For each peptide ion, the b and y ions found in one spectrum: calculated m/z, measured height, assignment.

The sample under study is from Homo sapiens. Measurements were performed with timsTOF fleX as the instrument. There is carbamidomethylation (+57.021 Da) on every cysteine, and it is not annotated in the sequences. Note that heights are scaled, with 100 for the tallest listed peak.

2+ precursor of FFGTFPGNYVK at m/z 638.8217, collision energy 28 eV
```
[295.144,82] <b2>
[352.166,74] <b3>
[453.213,85] <b4>
[600.282,11] <b5>
[677.362,78] <y6>
[824.430,17] <y7>
[868.399,61] <b8>
[925.478,29] <y8>
[982.499,100] <y9>
[1031.462,22] <b9>
[1129.568,31] <y10>
[1130.531,56] <b10>
```

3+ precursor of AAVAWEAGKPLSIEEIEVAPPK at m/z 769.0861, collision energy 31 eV
```
[242.150,20] <b3>
[244.166,13] <y2>
[313.187,39] <b4>
[341.218,100] <y3>
[377.229,10] <y7 2+>
[412.255,36] <y4>
[441.750,18] <y8 2+>
[442.735,10] <b9 2+>
[491.261,26] <b10 2+>
[499.266,38] <b5>
[506.271,19] <y9 2+>
[511.324,38] <y5>
[547.803,10] <b11 2+>
[562.814,24] <y10 2+>
[591.319,11] <b12 2+>
[606.330,9] <y11 2+>
[628.309,57] <b6>
[640.366,46] <y6>
[647.861,13] <b13 2+>
[699.346,54] <b7>
[711.398,41] <y13 2+>
[712.383,11] <b14 2+>
[753.451,39] <y7>
[756.367,7] <b8>
[775.445,13] <y14 2+>
[776.904,20] <b15 2+>
[803.956,45] <y15 2+>
[833.446,25] <b16 2+>
[839.475,55] <y16 2+>
[882.493,41] <y8>
[884.462,41] <b9>
[897.967,50] <b17 2+>
[903.996,81] <y17 2+>
[947.501,29] <b18 2+>
[981.515,4] <b10>
[983.020,40] <b19 2+>
[997.036,97] <y18 2+>
[1011.536,41] <y9>
[1032.554,78] <y19 2+>
[1082.088,24] <y20 2+>
[1094.599,9] <b11>
[1124.620,17] <y10>
[1181.631,12] <b12>
[1211.652,9] <y11>
[1294.715,8] <b13>
[1324.736,6] <y12>
[1421.789,10] <y13>
[1423.758,1] <b14>
[1552.801,8] <b15>
```

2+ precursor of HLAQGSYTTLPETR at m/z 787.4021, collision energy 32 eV
```
[251.150,74] <b2>
[450.246,85] <b4>
[502.262,100] <y4>
[507.267,38] <b5>
[615.346,82] <y5>
[716.394,79] <y6>
[817.441,10] <y7>
[858.410,44] <b8>
[1072.542,21] <b10>
[1252.617,58] <y11>
```

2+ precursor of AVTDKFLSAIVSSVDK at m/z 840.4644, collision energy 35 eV
```
[387.187,44] <b4>
[535.272,23] <y5>
[634.341,23] <y6>
[775.435,100] <b7>
[818.462,32] <y8>
[905.494,33] <y9>
[933.504,58] <b9>
[1018.578,35] <y10>
[1046.588,19] <b10>
[1165.646,35] <y11>
```

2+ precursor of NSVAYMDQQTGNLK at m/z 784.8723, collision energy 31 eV
```
[301.151,42] <b3>
[372.188,76] <b4>
[374.240,31] <y3>
[431.261,29] <y4>
[532.309,84] <y5>
[535.251,94] <b5>
[660.367,31] <y6>
[666.292,63] <b6>
[781.319,31] <b7>
[788.426,54] <y7>
[903.453,100] <y8>
[909.377,20] <b8>
[1034.494,71] <y9>
[1037.436,44] <b9>
[1138.483,18] <b10>
[1197.557,38] <y10>
[1268.594,31] <y11>
[1309.548,18] <b12>
[1367.662,20] <y12>
[1422.632,34] <b13>
```

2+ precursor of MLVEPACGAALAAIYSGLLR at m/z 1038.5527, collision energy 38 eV
```
[458.309,41] <y4>
[473.243,61] <b4>
[570.296,49] <b5>
[641.333,100] <b6>
[708.404,41] <y6>
[801.363,78] <b7>
[821.488,58] <y7>
[858.385,47] <b8>
[892.525,71] <y8>
[929.422,30] <b9>
[963.562,66] <y9>
[1076.646,64] <y10>
[1113.543,61] <b11>
[1184.580,52] <b12>
[1218.720,28] <y12>
[1255.617,56] <b13>
[1368.701,49] <b14>
```

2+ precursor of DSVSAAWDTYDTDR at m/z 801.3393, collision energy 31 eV
```
[389.167,73] <b4>
[460.204,79] <b5>
[506.221,57] <y4>
[531.241,27] <b6>
[669.284,56] <y5>
[717.320,100] <b7>
[770.332,44] <y6>
[832.347,75] <b8>
[885.358,62] <y7>
[1071.438,80] <y8>
[1142.475,65] <y9>
[1213.512,41] <y10>
[1300.544,80] <y11>
```

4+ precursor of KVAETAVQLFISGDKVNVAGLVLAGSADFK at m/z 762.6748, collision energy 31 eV
```
[300.671,6] <b6 2+>
[544.311,60] <b10 2+>
[567.277,41] <y5>
[624.299,41] <y6>
[672.880,59] <b13 2+>
[695.336,100] <y7>
[699.404,44] <b7>
[808.420,46] <y8>
[827.462,40] <b8>
[907.488,22] <y9>
[986.049,44] <b19 2+>
[1014.560,36] <b20 2+>
[1071.102,29] <b21 2+>
[1120.636,22] <b22 2+>
[1200.699,24] <b11>
```